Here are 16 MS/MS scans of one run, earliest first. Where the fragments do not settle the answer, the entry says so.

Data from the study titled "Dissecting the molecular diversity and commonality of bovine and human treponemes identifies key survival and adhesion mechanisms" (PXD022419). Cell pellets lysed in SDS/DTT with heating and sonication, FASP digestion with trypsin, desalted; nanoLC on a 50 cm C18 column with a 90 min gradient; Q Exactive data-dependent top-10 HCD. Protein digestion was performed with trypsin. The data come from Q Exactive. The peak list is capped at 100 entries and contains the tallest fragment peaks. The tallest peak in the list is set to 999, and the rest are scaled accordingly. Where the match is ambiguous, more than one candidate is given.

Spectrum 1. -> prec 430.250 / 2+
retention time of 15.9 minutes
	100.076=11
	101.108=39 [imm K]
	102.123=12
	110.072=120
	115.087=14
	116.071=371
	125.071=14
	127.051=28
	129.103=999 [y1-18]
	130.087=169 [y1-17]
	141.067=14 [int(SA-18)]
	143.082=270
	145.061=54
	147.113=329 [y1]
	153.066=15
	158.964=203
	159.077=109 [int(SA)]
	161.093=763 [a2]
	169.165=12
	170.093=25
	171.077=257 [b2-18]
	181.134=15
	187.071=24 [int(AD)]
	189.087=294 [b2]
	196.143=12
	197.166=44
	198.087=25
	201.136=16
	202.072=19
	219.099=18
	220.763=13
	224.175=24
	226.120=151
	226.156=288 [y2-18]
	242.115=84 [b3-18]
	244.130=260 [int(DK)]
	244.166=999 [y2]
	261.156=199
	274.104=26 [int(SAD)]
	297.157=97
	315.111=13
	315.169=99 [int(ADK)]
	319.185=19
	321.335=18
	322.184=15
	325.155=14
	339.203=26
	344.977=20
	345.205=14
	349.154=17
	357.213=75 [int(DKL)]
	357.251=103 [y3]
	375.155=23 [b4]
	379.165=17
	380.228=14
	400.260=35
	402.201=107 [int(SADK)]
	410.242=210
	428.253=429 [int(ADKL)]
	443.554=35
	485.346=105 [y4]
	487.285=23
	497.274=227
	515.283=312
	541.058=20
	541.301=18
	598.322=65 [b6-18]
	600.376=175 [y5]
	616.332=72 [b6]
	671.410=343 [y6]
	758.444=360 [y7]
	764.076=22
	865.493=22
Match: TSADKLPK
Certainty: probable, 95%
Calculated mass: 858.4811 Da; Observed mass: 858.485 Da

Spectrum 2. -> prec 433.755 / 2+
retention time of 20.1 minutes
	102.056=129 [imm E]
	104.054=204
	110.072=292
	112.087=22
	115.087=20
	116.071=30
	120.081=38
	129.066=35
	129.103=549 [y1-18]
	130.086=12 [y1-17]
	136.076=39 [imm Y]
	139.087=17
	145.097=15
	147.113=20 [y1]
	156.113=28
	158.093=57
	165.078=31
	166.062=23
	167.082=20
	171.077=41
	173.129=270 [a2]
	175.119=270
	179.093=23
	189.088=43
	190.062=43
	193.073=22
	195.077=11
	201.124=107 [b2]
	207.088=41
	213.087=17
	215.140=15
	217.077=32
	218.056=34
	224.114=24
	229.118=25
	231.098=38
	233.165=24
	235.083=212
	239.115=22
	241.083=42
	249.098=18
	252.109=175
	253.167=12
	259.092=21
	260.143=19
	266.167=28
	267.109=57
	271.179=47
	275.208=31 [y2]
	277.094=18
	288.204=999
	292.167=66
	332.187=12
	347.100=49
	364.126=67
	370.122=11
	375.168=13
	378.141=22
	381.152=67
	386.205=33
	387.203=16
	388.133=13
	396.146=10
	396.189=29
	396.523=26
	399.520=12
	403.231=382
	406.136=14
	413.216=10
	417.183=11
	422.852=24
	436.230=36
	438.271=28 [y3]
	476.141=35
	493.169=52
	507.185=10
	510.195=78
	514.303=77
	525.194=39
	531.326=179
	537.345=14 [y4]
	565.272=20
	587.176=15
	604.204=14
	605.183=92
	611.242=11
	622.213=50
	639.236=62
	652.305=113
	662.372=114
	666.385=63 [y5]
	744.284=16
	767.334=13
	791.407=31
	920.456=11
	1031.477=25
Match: SLEVYKK
Certainty: probable, 90%
Calculated mass: 865.4909 Da; Observed mass: 865.495 Da
Likely co-fragmented peptide: TDSEFNR [z=2] - y1 at 175.12; y3 at 436.23; y4 at 565.27; y5 at 652.31; y6 at 767.33

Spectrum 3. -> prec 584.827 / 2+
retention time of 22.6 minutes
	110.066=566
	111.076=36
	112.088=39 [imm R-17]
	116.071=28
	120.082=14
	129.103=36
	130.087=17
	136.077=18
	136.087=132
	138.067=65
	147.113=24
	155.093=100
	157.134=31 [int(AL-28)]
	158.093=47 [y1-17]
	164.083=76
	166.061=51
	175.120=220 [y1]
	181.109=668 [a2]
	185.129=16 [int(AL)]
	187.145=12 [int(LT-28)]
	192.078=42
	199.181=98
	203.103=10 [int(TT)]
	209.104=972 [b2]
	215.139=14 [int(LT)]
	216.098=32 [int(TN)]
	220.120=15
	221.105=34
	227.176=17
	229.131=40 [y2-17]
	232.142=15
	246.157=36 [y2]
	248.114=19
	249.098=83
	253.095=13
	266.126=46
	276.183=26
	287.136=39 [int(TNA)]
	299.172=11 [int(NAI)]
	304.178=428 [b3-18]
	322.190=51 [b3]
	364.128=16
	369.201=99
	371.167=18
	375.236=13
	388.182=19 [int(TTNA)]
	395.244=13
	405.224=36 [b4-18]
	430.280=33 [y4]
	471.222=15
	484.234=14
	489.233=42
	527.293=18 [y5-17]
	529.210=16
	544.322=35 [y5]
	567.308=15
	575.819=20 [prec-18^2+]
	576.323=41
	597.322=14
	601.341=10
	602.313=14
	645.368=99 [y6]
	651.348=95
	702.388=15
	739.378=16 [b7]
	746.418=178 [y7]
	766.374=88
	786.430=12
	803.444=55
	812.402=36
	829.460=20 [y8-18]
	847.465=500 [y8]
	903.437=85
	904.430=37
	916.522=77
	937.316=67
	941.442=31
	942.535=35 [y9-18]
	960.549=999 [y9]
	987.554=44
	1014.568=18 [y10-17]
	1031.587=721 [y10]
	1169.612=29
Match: HALTTTNAIAR
Certainty: confident, 99%
Calculated mass: 1167.6360 Da; Observed mass: 1167.639 Da
Likely co-fragmented peptide: HQHDFEISR [z=2] - b2 at 266.13; y3 at 375.24; y5 at 651.35; y6 at 766.37; y7 at 903.44

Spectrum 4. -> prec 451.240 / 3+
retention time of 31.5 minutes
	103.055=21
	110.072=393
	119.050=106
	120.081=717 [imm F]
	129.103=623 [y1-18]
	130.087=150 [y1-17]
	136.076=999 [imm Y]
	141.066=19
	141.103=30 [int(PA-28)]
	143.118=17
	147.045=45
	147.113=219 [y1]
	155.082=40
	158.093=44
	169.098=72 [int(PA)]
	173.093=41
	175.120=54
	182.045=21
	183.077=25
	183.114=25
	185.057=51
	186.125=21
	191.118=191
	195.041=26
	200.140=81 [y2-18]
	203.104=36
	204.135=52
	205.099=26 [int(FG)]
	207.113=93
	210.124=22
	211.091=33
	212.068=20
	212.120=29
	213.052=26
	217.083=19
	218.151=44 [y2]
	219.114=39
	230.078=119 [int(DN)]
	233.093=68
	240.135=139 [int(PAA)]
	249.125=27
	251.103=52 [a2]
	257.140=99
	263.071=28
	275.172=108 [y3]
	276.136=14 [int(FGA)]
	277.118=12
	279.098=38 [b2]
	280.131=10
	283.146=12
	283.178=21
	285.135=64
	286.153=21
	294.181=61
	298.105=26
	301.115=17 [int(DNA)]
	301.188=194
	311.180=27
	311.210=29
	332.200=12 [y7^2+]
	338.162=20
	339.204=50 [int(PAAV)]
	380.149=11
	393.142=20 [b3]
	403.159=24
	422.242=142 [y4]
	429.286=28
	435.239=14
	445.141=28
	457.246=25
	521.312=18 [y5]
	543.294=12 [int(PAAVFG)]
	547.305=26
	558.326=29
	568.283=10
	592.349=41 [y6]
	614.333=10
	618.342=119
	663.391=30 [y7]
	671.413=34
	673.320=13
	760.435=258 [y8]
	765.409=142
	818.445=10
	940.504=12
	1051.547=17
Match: YDNAKPAAVFGAK
Certainty: confident, 99%
Calculated mass: 1350.6932 Da; Observed mass: 1350.698 Da
Likely co-fragmented peptide: AFEADM(ox)LEKPGK [z=3] - y2 at 204.14; b2 at 219.11; y3 at 301.19; y4 at 429.29; y5 at 558.33; y6 at 671.41; y7 at 818.45

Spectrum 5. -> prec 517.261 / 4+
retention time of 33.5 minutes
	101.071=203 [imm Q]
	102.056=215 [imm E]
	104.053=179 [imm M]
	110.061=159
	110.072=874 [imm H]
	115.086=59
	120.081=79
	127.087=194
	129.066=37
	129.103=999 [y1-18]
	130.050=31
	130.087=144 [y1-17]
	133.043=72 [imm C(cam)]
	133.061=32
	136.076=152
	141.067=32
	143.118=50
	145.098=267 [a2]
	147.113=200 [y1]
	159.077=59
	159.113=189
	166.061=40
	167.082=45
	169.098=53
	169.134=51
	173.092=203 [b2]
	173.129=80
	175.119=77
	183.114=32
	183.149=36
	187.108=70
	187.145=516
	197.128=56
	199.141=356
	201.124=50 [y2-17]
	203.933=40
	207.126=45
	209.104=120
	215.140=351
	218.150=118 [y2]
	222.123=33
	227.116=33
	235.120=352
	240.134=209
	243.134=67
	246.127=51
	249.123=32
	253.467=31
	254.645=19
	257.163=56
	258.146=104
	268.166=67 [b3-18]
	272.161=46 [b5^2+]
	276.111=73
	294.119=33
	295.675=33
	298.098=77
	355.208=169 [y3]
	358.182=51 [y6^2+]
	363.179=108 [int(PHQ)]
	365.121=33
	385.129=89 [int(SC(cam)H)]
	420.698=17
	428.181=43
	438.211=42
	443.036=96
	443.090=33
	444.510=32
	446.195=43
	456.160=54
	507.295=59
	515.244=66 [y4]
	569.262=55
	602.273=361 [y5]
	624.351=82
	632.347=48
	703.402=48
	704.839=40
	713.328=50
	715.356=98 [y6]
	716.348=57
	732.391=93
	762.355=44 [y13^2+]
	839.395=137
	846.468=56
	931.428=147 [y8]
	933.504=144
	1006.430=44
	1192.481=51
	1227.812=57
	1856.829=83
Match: ATLEKVPHQMSELSC(cam)HAK
Certainty: confident, 99%
Calculated mass: 2065.0085 Da; Observed mass: 2065.015 Da

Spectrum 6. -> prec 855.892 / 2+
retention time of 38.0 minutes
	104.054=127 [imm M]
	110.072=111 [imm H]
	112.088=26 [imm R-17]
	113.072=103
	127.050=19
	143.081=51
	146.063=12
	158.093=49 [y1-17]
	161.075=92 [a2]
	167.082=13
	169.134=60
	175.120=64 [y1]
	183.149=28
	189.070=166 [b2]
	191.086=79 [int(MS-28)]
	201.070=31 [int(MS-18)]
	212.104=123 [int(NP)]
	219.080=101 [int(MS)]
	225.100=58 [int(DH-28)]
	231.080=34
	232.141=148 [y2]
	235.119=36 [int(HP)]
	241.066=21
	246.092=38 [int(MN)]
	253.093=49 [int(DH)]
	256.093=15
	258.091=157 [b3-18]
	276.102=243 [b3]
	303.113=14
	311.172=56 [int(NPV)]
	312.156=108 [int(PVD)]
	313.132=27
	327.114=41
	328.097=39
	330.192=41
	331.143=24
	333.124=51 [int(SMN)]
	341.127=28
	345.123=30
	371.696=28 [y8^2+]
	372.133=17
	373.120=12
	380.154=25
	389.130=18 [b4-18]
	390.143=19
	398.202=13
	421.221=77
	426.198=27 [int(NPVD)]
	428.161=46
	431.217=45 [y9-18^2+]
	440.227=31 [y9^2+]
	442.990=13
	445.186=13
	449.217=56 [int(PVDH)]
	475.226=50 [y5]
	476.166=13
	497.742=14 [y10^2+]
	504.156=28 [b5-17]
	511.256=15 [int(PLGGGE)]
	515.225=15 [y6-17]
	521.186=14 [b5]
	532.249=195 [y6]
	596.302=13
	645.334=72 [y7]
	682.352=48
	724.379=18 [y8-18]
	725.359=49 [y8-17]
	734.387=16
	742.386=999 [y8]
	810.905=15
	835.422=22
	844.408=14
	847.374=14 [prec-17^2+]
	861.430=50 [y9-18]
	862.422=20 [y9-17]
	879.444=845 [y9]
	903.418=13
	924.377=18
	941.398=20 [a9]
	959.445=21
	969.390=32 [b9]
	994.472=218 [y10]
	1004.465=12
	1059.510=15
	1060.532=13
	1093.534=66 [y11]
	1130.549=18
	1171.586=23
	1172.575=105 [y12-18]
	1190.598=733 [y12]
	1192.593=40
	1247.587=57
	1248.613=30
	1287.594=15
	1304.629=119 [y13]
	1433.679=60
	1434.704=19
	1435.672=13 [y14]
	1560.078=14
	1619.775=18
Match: GMSMNPVDHPLGGGEGR
Certainty: confident, 99%
Calculated mass: 1709.7614 Da; Observed mass: 1709.769 Da

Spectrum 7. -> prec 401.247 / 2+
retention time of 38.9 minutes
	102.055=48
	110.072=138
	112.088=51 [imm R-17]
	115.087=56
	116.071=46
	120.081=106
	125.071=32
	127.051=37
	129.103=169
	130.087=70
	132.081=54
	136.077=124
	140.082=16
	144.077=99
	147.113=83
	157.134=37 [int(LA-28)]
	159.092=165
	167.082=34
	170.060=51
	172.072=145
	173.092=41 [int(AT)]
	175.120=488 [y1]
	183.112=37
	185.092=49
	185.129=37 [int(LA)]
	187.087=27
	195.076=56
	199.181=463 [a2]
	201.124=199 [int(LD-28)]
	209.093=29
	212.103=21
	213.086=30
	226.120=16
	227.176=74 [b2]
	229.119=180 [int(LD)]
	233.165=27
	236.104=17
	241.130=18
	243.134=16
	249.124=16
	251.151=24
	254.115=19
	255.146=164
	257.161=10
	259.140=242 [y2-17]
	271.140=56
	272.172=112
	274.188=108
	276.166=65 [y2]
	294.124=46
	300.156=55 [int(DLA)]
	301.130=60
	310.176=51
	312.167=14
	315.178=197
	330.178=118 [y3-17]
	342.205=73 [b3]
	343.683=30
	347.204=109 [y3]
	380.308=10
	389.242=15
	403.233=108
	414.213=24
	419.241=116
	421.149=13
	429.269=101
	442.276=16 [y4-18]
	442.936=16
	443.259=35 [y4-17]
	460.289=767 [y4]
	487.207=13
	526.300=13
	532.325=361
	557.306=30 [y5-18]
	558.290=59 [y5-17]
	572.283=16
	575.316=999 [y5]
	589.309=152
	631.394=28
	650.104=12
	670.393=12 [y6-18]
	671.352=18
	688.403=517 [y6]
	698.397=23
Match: ILDLATR
Certainty: likely, 75%
Competing matches: LLDLATR (unlikely, 25%)
Mass alone cannot separate the I and L versions.
Observed mass: 800.479 Da
Likely co-fragmented peptide: NGVLFPR [z=2] - b2 at 172.07; b3 at 271.14; y2 at 272.17; y3 at 419.24; y4 at 532.33; y5 at 631.39

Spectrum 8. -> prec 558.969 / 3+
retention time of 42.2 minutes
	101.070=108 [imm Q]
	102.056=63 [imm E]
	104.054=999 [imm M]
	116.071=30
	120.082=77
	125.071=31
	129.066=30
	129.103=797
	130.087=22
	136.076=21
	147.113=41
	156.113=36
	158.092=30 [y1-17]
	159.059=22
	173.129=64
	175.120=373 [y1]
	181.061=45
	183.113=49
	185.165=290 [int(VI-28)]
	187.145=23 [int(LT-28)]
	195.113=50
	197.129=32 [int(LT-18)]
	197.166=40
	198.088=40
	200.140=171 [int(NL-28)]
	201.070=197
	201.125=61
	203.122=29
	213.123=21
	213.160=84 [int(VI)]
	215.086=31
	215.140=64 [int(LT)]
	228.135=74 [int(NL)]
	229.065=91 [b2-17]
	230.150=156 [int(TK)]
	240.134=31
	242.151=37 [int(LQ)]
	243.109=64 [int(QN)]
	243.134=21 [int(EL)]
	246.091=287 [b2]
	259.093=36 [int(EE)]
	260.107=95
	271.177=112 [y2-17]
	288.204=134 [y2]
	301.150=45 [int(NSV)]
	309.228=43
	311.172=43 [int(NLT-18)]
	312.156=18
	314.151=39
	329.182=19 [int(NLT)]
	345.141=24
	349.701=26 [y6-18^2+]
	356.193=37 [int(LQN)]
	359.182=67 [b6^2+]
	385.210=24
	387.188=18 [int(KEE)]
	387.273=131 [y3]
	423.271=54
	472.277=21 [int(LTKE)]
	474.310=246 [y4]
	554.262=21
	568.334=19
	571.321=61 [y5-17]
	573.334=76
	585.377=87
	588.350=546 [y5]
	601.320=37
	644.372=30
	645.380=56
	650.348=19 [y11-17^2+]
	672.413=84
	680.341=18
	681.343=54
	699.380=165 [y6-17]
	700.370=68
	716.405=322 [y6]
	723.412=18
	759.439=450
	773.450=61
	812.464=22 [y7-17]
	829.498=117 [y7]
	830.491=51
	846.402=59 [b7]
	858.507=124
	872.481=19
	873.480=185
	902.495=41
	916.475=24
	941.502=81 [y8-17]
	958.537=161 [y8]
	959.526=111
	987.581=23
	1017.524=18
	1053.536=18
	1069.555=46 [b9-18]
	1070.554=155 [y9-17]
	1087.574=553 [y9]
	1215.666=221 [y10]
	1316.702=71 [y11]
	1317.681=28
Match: MNLTKEELQNSVIR
Certainty: confident, 99%
Calculated mass: 1673.8771 Da; Observed mass: 1673.885 Da

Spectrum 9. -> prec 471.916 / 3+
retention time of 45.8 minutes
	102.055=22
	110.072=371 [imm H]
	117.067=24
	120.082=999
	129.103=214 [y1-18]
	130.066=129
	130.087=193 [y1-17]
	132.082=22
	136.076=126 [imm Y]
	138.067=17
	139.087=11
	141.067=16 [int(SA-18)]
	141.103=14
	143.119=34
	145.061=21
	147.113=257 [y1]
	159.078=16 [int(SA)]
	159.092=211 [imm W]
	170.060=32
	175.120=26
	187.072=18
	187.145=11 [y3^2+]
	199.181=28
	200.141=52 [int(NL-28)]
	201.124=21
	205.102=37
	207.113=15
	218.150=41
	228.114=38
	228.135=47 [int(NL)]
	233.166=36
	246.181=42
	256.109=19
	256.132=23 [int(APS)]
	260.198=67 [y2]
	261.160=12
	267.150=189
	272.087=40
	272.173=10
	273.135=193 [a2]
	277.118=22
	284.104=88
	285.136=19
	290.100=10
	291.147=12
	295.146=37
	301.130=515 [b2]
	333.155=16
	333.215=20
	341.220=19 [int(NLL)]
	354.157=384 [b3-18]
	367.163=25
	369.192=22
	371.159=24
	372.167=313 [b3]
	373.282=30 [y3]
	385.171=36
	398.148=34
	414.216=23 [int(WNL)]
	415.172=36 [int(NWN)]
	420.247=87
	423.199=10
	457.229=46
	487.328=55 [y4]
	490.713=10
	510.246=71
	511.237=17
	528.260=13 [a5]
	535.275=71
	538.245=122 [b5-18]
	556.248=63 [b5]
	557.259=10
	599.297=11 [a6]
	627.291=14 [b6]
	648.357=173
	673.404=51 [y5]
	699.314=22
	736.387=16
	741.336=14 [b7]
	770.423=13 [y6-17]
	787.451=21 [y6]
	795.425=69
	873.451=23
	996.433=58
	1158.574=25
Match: HYAPSANWNLLK
Certainty: confident, 99%
Calculated mass: 1412.7201 Da; Observed mass: 1412.726 Da
Likely co-fragmented peptide: FFIDSSVK [z=2] - y2 at 246.18; b2 at 295.15; y3 at 333.22; y4 at 420.25; y5 at 535.28; y6 at 648.36; y7 at 795.43

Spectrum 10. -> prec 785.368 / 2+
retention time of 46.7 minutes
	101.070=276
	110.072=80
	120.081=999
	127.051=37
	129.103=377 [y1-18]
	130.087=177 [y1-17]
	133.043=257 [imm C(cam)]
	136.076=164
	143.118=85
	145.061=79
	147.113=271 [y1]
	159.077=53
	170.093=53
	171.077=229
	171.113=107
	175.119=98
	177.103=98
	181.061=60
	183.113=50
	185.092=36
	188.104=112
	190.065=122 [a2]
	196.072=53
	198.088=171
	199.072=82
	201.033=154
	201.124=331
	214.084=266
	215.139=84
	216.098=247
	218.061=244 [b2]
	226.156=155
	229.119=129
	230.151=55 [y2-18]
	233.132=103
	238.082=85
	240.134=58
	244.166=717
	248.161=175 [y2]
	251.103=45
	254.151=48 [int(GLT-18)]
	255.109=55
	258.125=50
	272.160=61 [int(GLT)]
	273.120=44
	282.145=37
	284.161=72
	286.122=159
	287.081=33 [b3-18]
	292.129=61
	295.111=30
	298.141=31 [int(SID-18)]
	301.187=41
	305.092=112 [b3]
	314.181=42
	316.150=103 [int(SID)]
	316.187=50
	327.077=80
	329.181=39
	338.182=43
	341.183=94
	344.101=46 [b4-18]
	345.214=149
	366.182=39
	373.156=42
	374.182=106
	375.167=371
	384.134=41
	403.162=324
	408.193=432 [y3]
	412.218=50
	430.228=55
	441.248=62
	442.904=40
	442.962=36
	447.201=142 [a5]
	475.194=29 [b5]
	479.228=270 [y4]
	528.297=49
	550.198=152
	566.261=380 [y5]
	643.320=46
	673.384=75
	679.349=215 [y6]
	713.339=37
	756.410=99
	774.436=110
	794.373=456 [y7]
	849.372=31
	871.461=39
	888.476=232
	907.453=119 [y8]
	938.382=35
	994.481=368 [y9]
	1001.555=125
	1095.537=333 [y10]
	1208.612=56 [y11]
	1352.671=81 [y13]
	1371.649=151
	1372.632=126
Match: GC(cam)SGLTSIDLSAC(cam)TK
Certainty: confident, 99%
Calculated mass: 1568.7174 Da; Observed mass: 1568.721 Da
Likely co-fragmented peptide: QSGFM(ox)LNTTLNTPK [z=2] - b2 at 216.10; y2 at 244.17; b3 at 273.12; y3 at 345.21; y6 at 673.38; y7 at 774.44; y8 at 888.48

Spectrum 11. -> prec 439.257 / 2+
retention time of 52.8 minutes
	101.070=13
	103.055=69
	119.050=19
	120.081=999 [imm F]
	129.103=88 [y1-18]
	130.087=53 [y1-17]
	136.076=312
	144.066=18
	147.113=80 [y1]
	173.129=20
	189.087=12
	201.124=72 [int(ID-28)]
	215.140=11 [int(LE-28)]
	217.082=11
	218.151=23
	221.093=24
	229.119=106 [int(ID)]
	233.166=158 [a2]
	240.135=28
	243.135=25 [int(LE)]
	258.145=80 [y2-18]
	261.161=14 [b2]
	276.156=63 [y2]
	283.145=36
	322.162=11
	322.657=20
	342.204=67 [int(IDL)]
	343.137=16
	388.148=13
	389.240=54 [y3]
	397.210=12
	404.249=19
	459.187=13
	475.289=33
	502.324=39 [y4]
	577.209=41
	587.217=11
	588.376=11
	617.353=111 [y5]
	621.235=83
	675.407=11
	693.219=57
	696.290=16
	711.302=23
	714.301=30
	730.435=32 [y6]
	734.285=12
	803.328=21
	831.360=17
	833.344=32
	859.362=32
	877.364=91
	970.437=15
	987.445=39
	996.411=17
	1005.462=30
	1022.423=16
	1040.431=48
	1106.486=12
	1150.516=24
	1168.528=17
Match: FIDLLEK
Certainty: confident, 99%
Calculated mass: 876.4957 Da; Observed mass: 876.499 Da

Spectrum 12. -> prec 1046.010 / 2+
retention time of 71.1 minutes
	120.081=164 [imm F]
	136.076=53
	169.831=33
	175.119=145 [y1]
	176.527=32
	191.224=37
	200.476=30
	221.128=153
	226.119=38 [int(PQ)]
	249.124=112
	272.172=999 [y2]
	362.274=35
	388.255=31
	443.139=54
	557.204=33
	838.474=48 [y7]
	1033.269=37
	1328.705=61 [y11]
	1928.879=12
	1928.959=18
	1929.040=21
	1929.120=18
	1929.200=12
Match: GNEM(ox)TDVLTEFPQLIDPR
Certainty: possible, 60%
Competing matches: another sequence or form (possible, 40%)
Observed mass: 2090.005 Da

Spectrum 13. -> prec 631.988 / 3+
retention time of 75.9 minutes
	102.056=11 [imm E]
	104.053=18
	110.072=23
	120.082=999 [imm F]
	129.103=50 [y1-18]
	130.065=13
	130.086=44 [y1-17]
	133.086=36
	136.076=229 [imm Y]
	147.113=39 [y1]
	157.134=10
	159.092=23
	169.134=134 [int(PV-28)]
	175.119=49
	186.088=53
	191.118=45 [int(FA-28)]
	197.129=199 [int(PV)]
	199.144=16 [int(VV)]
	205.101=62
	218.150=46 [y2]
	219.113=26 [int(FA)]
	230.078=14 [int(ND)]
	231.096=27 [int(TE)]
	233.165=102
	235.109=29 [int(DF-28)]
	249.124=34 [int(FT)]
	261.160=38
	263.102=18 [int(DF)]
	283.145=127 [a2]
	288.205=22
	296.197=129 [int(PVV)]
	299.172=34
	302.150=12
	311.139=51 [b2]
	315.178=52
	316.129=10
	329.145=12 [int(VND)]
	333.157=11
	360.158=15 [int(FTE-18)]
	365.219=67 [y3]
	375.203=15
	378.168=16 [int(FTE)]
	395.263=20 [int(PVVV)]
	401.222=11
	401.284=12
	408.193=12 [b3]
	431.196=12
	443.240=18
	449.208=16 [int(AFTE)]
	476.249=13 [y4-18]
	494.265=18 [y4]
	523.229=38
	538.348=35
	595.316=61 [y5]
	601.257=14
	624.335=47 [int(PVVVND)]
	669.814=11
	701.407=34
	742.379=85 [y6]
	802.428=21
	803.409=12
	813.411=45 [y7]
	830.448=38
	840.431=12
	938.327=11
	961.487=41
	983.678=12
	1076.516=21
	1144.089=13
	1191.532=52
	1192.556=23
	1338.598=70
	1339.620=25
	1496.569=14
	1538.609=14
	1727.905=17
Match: FYPVVVNDFAFTEFAK
Certainty: confident, 99%
Calculated mass: 1892.9349 Da; Observed mass: 1892.942 Da
Likely co-fragmented peptide: LFNALFDDMEYHILR [z=3] - y1 at 175.12; b2 at 261.16; y2 at 288.21; b3 at 375.20; y4 at 538.35; y5 at 701.41; y6 at 830.45; y8 at 1076.52

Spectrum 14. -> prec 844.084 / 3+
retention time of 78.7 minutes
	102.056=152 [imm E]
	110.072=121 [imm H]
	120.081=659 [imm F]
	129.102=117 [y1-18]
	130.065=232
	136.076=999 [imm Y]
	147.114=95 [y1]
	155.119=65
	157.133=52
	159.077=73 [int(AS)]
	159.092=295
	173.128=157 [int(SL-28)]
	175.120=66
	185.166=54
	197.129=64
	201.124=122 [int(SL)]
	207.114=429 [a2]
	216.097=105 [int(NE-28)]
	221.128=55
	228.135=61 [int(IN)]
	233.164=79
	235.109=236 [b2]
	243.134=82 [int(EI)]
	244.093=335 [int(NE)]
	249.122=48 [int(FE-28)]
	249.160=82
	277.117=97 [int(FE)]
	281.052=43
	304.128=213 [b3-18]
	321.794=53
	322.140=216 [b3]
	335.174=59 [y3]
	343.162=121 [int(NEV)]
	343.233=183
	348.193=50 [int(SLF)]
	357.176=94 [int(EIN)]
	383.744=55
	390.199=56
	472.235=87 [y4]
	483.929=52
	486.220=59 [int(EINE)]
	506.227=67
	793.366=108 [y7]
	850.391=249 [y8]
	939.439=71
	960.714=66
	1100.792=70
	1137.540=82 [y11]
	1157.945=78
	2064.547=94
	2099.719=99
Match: YASLFEINEVLNSSIGSFSHGMK
Certainty: probable, 90%
Calculated mass: 2529.2210 Da; Observed mass: 2529.230 Da

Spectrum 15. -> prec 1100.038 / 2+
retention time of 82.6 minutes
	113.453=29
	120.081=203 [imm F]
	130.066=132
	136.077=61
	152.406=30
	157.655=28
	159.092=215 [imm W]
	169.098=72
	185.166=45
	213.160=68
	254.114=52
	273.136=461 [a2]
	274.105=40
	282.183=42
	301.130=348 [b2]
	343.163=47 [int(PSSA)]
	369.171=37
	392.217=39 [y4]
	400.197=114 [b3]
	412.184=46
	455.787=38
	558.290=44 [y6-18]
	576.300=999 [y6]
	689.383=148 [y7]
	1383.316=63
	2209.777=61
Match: NWVDFFSVDAESIIPSSASK
Certainty: probable, 90%
Calculated mass: 2198.0532 Da; Observed mass: 2198.061 Da

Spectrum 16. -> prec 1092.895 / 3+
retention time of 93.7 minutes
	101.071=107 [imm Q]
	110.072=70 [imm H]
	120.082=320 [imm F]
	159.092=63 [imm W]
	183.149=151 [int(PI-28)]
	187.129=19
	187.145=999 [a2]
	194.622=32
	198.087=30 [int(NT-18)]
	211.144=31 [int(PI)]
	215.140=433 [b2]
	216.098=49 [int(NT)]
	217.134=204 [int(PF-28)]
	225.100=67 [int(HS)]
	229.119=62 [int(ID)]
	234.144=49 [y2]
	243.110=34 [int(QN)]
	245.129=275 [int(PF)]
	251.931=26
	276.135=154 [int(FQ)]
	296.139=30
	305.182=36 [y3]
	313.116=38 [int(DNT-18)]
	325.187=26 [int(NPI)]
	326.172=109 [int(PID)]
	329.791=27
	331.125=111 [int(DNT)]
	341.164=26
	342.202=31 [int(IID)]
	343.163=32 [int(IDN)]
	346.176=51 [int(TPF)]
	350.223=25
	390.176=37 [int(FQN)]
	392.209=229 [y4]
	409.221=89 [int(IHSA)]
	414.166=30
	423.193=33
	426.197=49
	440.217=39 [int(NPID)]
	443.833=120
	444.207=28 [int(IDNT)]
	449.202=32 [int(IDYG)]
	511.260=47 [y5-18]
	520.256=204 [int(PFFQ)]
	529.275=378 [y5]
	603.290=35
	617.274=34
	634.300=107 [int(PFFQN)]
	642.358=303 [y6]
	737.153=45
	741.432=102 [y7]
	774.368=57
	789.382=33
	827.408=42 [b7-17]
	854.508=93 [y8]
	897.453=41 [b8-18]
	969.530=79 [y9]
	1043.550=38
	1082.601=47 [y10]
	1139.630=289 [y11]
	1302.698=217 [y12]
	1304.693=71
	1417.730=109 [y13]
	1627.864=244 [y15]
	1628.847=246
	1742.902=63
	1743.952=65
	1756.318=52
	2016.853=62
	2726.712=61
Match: TIIDNTWATPFFQNPIDYGIDIVIHSASK
Certainty: confident, 99%
Calculated mass: 3275.6503 Da; Observed mass: 3275.663 Da